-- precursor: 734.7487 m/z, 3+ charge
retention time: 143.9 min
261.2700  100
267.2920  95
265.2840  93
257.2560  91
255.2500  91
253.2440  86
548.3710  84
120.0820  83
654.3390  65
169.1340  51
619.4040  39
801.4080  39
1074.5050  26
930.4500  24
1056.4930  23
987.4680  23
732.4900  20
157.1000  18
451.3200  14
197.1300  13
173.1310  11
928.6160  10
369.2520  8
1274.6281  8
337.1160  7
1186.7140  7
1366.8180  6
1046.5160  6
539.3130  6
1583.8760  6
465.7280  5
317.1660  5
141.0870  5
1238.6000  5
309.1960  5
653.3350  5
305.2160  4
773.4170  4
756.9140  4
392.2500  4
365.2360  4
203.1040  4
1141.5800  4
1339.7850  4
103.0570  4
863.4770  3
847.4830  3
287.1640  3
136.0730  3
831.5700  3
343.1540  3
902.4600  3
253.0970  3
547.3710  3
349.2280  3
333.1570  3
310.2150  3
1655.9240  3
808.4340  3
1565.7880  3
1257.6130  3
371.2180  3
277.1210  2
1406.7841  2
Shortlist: {"(+304.21)-SFDFEGSLSPVIAPK(+304.21)": "99%"}
PTMs: a TMTpro tag on the N-terminus and a TMTpro tag on K15
Formula: C90[13C]14H162N18[15N]4O29
Mass error: +0.6 ppm
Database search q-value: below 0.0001
Protein: Anaphase-promoting complex subunit 1 (Anapc1, A0A8C2N0R8)
Taxon: Cricetulus griseus
Measured neutral mass: 2201.224 Da
Residues the ladder does not order: L8-S9
Ion assignments: imm(F) 120.0820; tag ion 305.2160; b_1 392.2500; y_1 451.3200; b_2 539.3130; y_2 548.3710; y_3 619.4040; b_3 654.3390; y_4 732.4900; a_4 773.4170; b_4 801.4080; y_5 831.5700; a_5 902.4600; y_6 928.6160; b_5 930.4500; b_6 987.4680; b_7-H2O 1056.4930; b_7 1074.5050; b_9 1274.6281; b_12-H2O 1565.7880

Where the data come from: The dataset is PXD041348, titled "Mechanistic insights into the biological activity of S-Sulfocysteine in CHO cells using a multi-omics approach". The sample analysed here came from Cricetulus griseus. Conditions of this sample: run type: fraction series; strain: CHO-K1 GS; material: cells; extract: tryptic peptides, high pH reversed-phase fraction; fraction: fraction 3. The digestion used trypsin. Data were collected on timsTOF Pro.